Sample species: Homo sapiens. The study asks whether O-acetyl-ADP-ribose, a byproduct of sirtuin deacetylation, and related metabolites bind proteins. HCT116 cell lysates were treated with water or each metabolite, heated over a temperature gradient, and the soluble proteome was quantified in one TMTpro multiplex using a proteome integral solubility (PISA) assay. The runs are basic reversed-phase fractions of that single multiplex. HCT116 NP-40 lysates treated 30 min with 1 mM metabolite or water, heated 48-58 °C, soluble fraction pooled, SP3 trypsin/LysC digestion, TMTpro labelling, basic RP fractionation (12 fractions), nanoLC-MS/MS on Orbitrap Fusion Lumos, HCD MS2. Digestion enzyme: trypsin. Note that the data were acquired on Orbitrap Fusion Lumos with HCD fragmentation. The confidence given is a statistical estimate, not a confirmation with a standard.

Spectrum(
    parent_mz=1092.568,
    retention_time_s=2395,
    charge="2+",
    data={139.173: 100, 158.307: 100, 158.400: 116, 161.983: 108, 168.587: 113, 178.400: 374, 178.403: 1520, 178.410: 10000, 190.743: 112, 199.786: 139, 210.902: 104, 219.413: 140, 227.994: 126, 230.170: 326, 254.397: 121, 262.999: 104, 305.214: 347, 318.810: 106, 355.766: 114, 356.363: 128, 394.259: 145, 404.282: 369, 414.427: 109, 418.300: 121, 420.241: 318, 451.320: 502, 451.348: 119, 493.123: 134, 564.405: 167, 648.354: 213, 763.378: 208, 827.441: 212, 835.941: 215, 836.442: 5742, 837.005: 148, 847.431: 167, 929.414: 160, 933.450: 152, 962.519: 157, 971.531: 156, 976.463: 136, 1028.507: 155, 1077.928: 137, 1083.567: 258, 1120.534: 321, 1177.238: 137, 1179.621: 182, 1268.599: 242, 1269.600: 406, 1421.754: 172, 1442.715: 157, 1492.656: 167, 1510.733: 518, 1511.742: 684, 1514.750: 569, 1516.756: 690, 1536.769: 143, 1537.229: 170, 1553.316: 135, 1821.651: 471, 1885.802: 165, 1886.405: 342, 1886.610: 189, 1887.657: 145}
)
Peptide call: (tmtpro)-DLDDIEDENEQLK(tmtpro) (0.90)
Modifications: a TMTpro tag on the N-terminus and a TMTpro tag on K13
Chemical formula: C80[13C]14H152N18[15N]4O36
Theoretical neutral mass: 2183.1091 Da
Cleavages seen: 8 of 12
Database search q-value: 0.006
Ions assigned:
tag ion: 305.21
b1: 420.24
y1: 451.32
y2: 564.41
b3: 648.35
b4: 763.38
precursor-18^2: 1083.57
b7: 1120.53
y7: 1179.62
y9: 1421.75
b10: 1492.66
y10: 1536.77